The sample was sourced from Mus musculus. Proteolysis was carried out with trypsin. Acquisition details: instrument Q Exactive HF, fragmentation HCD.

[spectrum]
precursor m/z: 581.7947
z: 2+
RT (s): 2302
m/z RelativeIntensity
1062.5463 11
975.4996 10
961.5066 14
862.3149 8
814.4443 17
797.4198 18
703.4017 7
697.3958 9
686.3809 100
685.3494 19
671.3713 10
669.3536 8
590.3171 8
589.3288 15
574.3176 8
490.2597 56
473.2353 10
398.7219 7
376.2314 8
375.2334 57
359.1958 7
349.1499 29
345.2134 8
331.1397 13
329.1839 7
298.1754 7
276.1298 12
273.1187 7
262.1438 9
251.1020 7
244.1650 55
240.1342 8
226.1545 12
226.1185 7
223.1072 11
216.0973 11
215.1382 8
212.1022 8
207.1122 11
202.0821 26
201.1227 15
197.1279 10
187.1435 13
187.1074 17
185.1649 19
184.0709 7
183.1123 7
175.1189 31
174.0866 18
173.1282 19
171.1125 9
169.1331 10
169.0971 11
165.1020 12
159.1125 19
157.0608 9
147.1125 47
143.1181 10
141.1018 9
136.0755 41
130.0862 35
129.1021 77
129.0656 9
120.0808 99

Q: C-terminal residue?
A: R (arginine).

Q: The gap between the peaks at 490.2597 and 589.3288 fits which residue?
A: The gap comes to 99.0691. The residue that fits is valine (V), residue mass 99.0684.

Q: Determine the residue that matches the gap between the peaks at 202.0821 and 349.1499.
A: For a gap of 147.0678, the match is phenylalanine (F), with residue mass 147.0684.

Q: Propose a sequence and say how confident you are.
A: NSFQPVN[+0.9840]SLR (98%)

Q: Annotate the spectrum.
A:
| m/z | ion |
|---|---|
| 120.0808 | immonium F |
| 169.1331 | int(PV-CO) |
| 173.1282 | int(SL-CO) |
| 174.0866 | a2 |
| 175.1189 | y1 |
| 183.1123 | int(SL-H2O) |
| 184.0709 | b2-H2O |
| 197.1279 | int(PV) |
| 201.1227 | int(SL) |
| 202.0821 | b2 |
| 226.1185 | int(QP) |
| 331.1397 | b3-H2O |
| 349.1499 | b3 |
| 375.2334 | y3 |
| 398.7219 | y7-H2O^2 |
| 473.2353 | y4-NH3 |
| 490.2597 | y4 |
| 589.3288 | y5 |
| 669.3536 | y6-NH3 |
| 686.3809 | y6 |
| 797.4198 | y7-NH3 |
| 814.4443 | y7 |
| 961.5066 | y8 |

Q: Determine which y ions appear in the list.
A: y1, y3, y4, y5, y6, y7 and y8.

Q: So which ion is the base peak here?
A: Ion y6 is the peak at m/z 686.3809: the last 6 residues (PVNSLR), charge 1+.

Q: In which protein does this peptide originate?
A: RNA-binding protein 5 (Rbm5, Q91YE7), residues 560 to 569.